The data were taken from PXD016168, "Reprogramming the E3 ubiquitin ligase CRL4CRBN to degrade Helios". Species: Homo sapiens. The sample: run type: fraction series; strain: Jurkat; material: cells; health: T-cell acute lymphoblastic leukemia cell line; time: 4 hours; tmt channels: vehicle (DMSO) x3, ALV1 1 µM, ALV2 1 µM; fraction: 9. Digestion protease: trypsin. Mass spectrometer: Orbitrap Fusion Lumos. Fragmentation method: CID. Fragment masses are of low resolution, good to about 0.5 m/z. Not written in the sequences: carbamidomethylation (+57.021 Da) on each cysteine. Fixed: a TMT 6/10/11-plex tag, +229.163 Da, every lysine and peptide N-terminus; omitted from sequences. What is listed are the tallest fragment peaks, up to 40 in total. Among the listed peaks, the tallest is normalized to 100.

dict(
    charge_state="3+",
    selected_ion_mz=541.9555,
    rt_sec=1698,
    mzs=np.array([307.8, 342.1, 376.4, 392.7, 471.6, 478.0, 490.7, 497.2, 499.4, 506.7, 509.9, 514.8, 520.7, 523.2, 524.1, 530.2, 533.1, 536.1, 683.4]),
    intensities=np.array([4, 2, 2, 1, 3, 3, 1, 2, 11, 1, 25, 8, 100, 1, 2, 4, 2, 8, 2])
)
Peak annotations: 307.8 = b3^2, 499.4 = b2, 536.1 = p-H2O^3
Peptide call: RLDLM(+15.99)M(+15.99)NVNTR
Conf.: tentative
Observed mass: 1622.845 Da